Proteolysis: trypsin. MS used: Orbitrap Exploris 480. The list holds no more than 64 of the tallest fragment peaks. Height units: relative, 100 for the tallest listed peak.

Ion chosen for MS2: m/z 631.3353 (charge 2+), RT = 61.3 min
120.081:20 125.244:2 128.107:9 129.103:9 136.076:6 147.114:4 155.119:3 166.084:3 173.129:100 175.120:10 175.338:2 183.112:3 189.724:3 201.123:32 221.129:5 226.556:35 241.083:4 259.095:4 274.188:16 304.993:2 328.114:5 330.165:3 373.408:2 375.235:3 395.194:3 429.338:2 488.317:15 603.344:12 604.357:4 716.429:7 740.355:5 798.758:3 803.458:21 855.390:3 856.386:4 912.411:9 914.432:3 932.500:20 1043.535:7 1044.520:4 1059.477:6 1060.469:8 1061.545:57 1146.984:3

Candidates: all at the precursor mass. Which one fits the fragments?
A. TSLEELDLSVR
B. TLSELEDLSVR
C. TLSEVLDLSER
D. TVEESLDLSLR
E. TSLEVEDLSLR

D
Matched b and y ion counts: 2 for A, 2 for B, 1 for C, 10 for D and 4 for E.

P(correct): 99%
Peak annotations: 173.129 = a2 | 175.120 = y1 | 183.112 = b2-H2O | 201.123 = b2 | 330.165 = b3 | 375.235 = y3 | 488.317 = y4 | 603.344 = y5 | 716.429 = y6 | 803.458 = y7 | 932.500 = y8 | 1043.535 = y9-H2O | 1044.520 = y9-NH3 | 1061.545 = y9